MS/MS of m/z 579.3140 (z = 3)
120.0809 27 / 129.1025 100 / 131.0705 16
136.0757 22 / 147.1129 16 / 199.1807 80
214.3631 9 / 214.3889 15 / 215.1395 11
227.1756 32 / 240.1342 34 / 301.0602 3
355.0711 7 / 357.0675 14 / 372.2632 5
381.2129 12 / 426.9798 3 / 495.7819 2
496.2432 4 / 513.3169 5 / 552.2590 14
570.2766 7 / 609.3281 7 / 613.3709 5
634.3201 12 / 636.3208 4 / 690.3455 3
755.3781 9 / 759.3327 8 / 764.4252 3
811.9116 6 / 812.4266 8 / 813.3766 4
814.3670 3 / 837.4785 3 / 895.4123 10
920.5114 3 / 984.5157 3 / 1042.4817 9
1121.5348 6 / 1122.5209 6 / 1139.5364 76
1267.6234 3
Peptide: ILLEKPFGNDLDSFK
Posterior probability: 0.99
Mass error: +0.5 ppm; Share of listed intensity explained: 67%; Backbone bonds with an ion: 10 of 14; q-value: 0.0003; Taxon: Plasmodium falciparum; Precursor neutral mass: 1734.920 Da
Matched peaks: 120.0809 -> immonium F | 129.1025 -> y1-H2O | 147.1129 -> y1 | 199.1807 -> a2 | 227.1756 -> b2 | 381.2129 -> y3 | 496.2432 -> y4 | 570.2766 -> y10++ | 609.3281 -> y5 | 634.3201 -> y11++ | 755.3781 -> y13++ | 811.9116 -> y14++ | 895.4123 -> y8 | 1042.4817 -> y9 | 1121.5348 -> y10-H2O | 1122.5209 -> y10-NH3 | 1139.5364 -> y10 | 1267.6234 -> y11

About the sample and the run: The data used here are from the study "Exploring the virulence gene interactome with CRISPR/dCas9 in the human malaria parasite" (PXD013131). Species of origin: Plasmodium falciparum 3D7. Sample details: strain: 3D7. For digestion, trypsin was used. Tandem mass spectra were obtained on Q Exactive HF-X by means of HCD fragmentation.